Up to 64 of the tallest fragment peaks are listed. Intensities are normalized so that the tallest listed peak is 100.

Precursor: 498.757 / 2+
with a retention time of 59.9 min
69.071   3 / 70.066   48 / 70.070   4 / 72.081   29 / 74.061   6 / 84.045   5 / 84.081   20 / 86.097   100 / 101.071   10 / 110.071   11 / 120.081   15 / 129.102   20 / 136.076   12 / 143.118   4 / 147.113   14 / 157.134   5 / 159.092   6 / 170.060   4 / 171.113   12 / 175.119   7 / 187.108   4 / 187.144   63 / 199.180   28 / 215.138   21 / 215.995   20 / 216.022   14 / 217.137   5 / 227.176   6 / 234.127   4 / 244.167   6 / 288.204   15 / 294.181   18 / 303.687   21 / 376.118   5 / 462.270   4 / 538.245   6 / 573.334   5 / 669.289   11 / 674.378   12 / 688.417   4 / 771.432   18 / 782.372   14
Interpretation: TLIMEDFK
Reliability: 99%
Other possibilities: none
Formula: C45H73N9O14S
Calculated monoisotopic mass: 995.4998 Da
Species: Streptococcus mutans
Precursor neutral mass: 995.499 Da
Stretches of unproven order: T1-L2, E5-D6
Peak labels:
74.061: a1
84.045: Imm-E-H2O
84.081: Imm-K-NH3
86.097: Imm-L/I
120.081: Imm-F
129.102: y1-H2O
147.113: y1
187.144: a2
199.180: int. LI-CO
215.138: b2
227.176: int. LI
294.181: y2
376.118: int. MED
538.245: y4
669.289: y5
782.372: y6

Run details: The origin of the sample is Streptococcus mutans serotype C. Experimental condition: material: cytoplasmic membrane; medium: Terleckyj defined medium; genotype: wild type. Proteolysis was carried out with trypsin. Run on Q Exactive HF.